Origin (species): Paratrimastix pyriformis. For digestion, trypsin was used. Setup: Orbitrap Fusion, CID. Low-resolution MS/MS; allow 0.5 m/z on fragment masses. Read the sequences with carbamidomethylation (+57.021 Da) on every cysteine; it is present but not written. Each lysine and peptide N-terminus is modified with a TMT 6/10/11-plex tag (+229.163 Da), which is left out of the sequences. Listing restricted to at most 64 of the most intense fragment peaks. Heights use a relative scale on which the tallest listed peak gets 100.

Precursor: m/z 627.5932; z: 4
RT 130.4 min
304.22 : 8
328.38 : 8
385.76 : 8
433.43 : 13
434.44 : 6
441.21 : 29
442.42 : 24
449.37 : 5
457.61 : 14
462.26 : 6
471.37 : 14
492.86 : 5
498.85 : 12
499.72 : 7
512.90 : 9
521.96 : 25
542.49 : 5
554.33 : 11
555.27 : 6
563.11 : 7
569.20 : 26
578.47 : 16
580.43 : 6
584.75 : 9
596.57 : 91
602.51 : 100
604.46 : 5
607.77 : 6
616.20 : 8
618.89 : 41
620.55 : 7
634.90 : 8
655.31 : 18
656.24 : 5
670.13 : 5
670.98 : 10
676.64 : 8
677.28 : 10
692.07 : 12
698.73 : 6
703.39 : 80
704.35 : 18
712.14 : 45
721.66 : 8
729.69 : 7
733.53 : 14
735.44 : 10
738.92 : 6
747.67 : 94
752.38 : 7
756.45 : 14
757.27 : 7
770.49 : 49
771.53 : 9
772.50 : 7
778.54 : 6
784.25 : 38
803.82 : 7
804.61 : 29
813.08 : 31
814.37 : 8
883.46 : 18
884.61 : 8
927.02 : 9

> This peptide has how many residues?
Its length is 20 residues.

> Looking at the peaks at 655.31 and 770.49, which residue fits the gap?
Subtraction gives 115.18, which matches the residue mass of aspartate (D) (115.03).

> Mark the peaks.
  304.22 y2
  328.38 y5²⁺
  385.76 y6²⁺
  441.21 y3
  471.37 b6²⁺
  498.85 y8²⁺
  521.96 b7²⁺
  554.33 y4
  578.47 b8²⁺
  584.75 y10²⁺
  602.51 y16³⁺
  620.55 y11²⁺
  634.90 b9²⁺ or y17-H2O³⁺
  655.31 y5
  656.24 y5 13C
  677.28 y12²⁺
  703.39 b4
  704.35 b4 13C
  712.14 b11-H2O²⁺
  733.53 y13²⁺
  747.67 b12-H2O²⁺
  752.38 y6-H2O
  756.45 b12²⁺
  770.49 y6
  771.53 y6 13C
  784.25 y14²⁺
  813.08 b13²⁺
  883.46 y7
  884.61 y7 13C
  927.02 b15²⁺

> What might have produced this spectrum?
QVMDTHTLIATALLDTIHER
How sure: 0.99

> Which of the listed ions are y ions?
y2, y3, y4, y5, y6, y7, y8, y10, y11, y12, y13, y14 and y16.

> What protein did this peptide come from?
Sec1-like protein (PAPYR_4710, A0ABQ8UJK4), residues 914 to 933.

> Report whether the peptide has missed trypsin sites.
No.